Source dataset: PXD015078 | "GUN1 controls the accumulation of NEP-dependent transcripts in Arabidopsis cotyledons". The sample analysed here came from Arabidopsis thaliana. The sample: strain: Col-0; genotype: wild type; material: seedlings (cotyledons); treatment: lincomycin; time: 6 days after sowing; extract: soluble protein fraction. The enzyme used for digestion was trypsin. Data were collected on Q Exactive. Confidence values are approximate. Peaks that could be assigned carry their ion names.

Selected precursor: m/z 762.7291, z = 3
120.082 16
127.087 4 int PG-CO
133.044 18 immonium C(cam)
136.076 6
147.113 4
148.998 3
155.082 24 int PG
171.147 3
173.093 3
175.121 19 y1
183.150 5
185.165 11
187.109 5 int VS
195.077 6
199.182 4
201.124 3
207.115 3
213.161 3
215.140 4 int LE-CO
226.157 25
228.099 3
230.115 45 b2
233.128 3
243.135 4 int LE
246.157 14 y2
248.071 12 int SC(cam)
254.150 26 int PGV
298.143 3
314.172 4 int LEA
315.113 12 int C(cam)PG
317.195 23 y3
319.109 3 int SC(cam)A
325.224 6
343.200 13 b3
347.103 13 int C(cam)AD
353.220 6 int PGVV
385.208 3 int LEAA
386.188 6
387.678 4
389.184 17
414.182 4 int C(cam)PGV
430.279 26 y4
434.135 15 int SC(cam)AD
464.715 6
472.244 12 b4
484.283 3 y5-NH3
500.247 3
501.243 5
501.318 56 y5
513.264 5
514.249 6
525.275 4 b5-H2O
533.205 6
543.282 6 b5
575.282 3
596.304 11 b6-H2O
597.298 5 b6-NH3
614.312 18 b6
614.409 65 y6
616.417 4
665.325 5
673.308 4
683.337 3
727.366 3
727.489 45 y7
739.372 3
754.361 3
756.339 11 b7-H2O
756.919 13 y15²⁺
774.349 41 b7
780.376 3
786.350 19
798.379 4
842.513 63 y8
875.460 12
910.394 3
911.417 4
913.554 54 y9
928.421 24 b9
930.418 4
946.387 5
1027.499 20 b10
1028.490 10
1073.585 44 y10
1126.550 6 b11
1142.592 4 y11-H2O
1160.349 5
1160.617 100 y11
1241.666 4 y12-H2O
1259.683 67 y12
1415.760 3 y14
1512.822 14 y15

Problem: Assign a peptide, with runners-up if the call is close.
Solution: TQLEAAC(cam)PGVVSC(cam)ADILALAAR, secure, 99%